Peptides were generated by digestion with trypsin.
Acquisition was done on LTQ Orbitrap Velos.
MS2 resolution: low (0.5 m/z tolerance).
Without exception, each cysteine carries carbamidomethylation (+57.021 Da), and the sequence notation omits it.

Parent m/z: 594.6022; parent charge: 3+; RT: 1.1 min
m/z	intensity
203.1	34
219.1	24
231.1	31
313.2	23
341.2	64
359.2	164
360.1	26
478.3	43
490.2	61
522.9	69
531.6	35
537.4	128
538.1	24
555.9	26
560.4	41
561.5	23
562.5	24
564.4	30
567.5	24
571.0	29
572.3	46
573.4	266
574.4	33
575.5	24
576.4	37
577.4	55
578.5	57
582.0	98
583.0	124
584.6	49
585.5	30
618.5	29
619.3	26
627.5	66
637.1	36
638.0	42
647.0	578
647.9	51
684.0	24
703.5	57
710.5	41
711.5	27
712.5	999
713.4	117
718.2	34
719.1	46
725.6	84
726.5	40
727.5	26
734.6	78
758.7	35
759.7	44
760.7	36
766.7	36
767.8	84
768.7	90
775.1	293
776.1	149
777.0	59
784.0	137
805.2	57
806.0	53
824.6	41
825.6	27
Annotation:
ion	m/z
y10++	573.4
y11++	647.0
y12++	712.5
y13+++	537.4
b3	359.2
b4	490.2
b3 M+1	360.1
Rank 1: DGWMFTAEHTQSMLK (confidence 99%)
Modified residues: none
Calculated monoisotopic mass: 1780.7913 Da
Bonds covered: 4 of 14
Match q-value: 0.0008
Order not shown by the fragments: D1-G2, T6-K15